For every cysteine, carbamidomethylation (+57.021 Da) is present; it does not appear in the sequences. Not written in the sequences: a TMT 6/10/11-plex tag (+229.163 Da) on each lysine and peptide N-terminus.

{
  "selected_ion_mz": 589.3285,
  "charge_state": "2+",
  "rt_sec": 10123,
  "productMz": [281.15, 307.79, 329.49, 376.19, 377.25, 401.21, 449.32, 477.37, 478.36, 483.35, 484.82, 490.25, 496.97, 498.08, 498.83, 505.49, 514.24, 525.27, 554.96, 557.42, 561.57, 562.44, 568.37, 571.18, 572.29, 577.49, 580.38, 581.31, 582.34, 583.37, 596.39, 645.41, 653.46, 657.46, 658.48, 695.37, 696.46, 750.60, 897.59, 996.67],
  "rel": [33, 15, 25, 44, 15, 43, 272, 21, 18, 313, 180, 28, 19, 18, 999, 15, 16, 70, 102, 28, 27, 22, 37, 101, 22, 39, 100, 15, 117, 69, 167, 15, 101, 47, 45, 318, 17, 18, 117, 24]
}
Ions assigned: 281.15 -> y2 +VY | 525.27 -> y4 +PM[Oxidation] | 582.34 -> y5 +G | 695.37 -> y6 +L | 483.35 -> b3 +GPV | 596.39 -> b4 +L | 653.46 -> b5 +G | 750.60 -> b6 +P | 897.59 -> b7 +M[Oxidation] | 996.67 -> b8 +V | 568.37 -> a4 | 580.38 -> p-H2O++ | 696.46 -> y6 M+1
Likeliest peptide: GPVLGPM[Oxidation]VY 0.99
Formula: C52[13C]4H89N10[15N]O14S | Monoisotopic mass: 1176.6416 Da | Explained intensity: 39% | Cleavages seen: 6 of 8 | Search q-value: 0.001 | Protein match: Ribonuclease H2 subunit A (RNASEH2A, O75792) | Location: 39-47 | Protein's organism: Homo sapiens | Peptide ends: one end was not made by the enzyme | Stretches of unproven order: G1-V3

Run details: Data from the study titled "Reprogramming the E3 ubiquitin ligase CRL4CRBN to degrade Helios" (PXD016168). Sample source (organism): Homo sapiens. Sample details: run type: fraction series; strain: Jurkat; material: cells; health: T-cell acute lymphoblastic leukemia cell line; time: 4 hours; tmt channels: vehicle (DMSO) x3, ALV1 1 µM, ALV2 1 µM; fraction: 14. Proteins were proteolysed with trypsin. Measured on Orbitrap Fusion Lumos (CID). Fragment masses are of low resolution, good to about 0.5 m/z.